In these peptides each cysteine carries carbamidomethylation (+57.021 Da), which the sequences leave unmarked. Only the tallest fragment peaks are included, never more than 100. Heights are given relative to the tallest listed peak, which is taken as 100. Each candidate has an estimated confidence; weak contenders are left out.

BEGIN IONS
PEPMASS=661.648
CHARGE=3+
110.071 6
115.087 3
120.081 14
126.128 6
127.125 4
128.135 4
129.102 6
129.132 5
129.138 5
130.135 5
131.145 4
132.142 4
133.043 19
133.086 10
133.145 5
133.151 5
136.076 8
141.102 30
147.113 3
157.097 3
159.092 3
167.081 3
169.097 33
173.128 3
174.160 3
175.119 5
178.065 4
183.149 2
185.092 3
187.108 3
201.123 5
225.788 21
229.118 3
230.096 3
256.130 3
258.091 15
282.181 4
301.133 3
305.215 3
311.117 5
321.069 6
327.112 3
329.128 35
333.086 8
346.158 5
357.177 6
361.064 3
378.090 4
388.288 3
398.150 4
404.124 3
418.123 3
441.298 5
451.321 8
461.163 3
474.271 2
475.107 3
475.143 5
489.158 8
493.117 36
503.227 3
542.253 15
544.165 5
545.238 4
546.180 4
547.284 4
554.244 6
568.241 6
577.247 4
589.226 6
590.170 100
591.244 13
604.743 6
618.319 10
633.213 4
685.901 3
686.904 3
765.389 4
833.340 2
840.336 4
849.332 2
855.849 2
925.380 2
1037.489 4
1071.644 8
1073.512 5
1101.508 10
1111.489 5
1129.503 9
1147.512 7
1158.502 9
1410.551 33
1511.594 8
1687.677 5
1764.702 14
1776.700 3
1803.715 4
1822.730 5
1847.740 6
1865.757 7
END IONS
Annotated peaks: y1 at 175.119, y5 at 547.284, y6 at 618.319, y7 at 765.389, b2 at 229.118, b3 at 357.177, a2 at 201.123, immonium F at 120.081
Call: DIQMIQSPSSMFASLGDR
Posterior probability: 60%
Other contenders: none found
Precursor neutral mass: 1981.922 Da

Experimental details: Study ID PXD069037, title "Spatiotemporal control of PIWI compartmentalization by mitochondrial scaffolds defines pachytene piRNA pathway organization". Sampled organism(s): Mus musculus. Sample details: material: testis; genotype: wild type; time: adult; extract: immunoprecipitate. The proteins were cleaved with trypsin. Instrument | Q Exactive. Charge deconvolution was applied to those fragments whose charge was readable.